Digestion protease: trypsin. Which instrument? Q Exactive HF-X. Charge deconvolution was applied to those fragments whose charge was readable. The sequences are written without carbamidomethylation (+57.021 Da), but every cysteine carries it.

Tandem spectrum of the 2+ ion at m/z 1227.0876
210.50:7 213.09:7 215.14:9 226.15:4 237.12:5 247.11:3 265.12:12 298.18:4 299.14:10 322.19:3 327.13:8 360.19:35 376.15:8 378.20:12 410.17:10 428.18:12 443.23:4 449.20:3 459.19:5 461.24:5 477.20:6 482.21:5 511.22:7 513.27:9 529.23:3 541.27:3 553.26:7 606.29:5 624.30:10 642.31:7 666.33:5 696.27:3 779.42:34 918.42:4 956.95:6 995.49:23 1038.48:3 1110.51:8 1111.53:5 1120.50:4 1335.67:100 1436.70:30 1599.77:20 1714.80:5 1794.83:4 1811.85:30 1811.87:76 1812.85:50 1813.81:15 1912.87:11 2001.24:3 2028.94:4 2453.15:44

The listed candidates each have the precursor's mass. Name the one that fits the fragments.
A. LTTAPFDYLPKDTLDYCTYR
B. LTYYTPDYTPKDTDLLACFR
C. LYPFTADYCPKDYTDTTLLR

Option: B; peptide: LTYYTPDYTPKDTDLLACFR. In terms of matched b and y ions, the counts are 1 for A, 19 for B and 0 for C.

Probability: 0.99
Annotation: [(213.09, "int(PD)"), (215.14, "b2"), (226.15, "int(PK)"), (237.12, "int(TY-CO)"), (247.11, "int(TY-H2O)"), (265.12, "int(TY)"), (299.14, "int(YY-CO)"), (322.19, "y2"), (327.13, "int(YY)"), (360.19, "b3-H2O"), (378.20, "b3"), (410.17, "int(TYY-H2O)"), (428.18, "int(TYY)"), (482.21, "y3"), (513.27, "a4"), (529.23, "int(TYYT)"), (541.27, "b4"), (553.26, "y4"), (624.30, "b5-H2O"), (642.31, "b5"), (666.33, "y5"), (779.42, "y6"), (956.95, "y16++"), (995.49, "y8"), (1038.48, "y17++"), (1110.51, "y9"), (1335.67, "y11"), (1436.70, "y12"), (1599.77, "y13"), (1714.80, "y14"), (1794.83, "y15-NH3"), (1811.87, "y15"), (1912.87, "y16"), (2453.15, "precursor")]